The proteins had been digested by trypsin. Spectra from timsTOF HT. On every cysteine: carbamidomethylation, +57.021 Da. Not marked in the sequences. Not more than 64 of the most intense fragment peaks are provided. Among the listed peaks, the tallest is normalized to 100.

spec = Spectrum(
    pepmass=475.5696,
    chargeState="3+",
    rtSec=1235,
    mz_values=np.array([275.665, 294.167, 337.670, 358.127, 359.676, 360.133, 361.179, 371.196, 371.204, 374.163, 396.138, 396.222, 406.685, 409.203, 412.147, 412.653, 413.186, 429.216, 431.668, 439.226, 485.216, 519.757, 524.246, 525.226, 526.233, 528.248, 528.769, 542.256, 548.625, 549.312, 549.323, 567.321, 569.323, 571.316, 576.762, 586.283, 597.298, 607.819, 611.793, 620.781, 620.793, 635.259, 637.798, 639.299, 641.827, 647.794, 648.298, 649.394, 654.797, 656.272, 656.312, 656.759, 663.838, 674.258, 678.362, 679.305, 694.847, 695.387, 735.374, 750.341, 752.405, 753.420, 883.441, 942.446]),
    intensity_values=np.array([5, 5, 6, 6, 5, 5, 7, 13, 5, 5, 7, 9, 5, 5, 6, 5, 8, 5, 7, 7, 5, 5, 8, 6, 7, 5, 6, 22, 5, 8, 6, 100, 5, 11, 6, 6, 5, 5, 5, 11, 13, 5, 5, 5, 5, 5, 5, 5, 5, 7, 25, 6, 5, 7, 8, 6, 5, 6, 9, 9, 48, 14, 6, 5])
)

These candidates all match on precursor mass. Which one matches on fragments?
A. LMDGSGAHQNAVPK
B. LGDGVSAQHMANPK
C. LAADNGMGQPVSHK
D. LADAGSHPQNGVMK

(C)

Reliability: confident, 99%
Explained peaks: 567.321 is y5, 752.405 is y7, 656.312 is y13++, 542.256 is b6, 620.793 is y12++, 371.196 is b4, 735.374 is y7-NH3, 549.312 is y5-H2O, 524.246 is b6-H2O, 678.362 is y6-NH3, 656.272 is b7-NH3, 525.226 is b6-NH3, 576.762 is y11-NH3++, 695.387 is y6, 883.441 is y8, 648.298 is y13-NH3++ M+1, 371.204 is y3, 647.794 is y13-NH3++, 611.793 is y12-H2O++, 360.133 is int NGMG